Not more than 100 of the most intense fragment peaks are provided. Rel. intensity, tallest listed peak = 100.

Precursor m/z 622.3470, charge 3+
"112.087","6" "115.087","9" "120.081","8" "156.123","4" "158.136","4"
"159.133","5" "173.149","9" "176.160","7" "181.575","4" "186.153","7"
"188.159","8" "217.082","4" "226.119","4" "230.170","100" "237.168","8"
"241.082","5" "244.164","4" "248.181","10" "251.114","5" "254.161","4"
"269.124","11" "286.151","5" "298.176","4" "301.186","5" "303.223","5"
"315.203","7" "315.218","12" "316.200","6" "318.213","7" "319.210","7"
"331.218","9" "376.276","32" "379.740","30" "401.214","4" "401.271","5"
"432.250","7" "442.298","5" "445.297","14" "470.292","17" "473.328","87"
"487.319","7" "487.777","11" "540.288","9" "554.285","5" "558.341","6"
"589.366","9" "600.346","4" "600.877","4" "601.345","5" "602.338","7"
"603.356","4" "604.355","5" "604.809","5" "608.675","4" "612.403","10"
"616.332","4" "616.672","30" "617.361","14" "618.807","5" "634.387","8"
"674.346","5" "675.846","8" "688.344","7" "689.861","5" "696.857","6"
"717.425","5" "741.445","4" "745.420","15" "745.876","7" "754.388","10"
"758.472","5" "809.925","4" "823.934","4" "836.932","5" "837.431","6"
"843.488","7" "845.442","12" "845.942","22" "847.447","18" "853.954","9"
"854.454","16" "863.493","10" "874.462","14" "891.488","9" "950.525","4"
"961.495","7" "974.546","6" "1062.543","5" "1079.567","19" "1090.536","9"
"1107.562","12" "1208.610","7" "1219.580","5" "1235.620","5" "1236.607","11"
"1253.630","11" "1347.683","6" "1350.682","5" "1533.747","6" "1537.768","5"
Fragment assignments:
y1 +K[TMT6plex]	376.28
y2 +P	473.33
y2^2+	237.17
y3^2+ +R	315.22
y4 +E	758.47
y4^2+	379.74
y6 +SE	974.55
y6^2+	487.78
y8^2+ +QE	616.33
y9^2+ +F	689.86
b1 +[TMT6plex]-T	331.22
b2 +R	487.32
b2^2+	244.16
b3 +F	634.39
b5 +QE	891.49
b7 +SE	1107.56
b7^2+	554.29
b8 +E	1236.61
b8^2+	618.81
b9^2+ +R	696.86
y3-NH3	612.40
y4-NH3	741.45
b2-NH3	470.29
b3-NH3	617.36
b4-NH3	745.42
b5-NH3	874.46
b6-NH3	961.50
b7-NH3	1090.54
b8-NH3	1219.58
b9-NH3^2+	688.34
a1	303.22
a5	863.49
a7	1079.57
a8	1208.61
prec-NH3^3+	616.67
ES internal	217.08
RP internal	254.16
ER internal	286.15
imm(R-NH3)	112.09
imm(F)	120.08
intact tag	230.17
Interpretation: [TMT6plex]-TRFQESEERPK[TMT6plex] (confidence 99%)
Formula: C75[13C]8H135N21[15N]2O25
Calculated monoisotopic mass: 1864.0209 Da
Error: -0.9 ppm
Intensity explained: 59%
Protein match: Heat shock 70 kDa protein 4 (Hspa4, Q61316)
Residues: 688-698
Protein's organism: Mus musculus
Precursor neutral mass: 1864.019 Da
Order not fixed by the main ion series: Q4-E5, S6-E7

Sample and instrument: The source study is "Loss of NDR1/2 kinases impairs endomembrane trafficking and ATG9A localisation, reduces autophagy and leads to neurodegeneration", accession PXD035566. Organism: Mus musculus. Conditions of this sample: strain: C57BL/6J background; material: hippocampus; time: postnatal day 20; extract: total proteome (phospho-enrichment flow-through), high-pH reversed-phase fraction; tmt mix: 5 control and 5 Ndr1/2 double knockout hippocampi; fraction: high-pH fraction 4. Protease: trypsin. Fragmentation by HCD; spectra measured on Orbitrap Eclipse.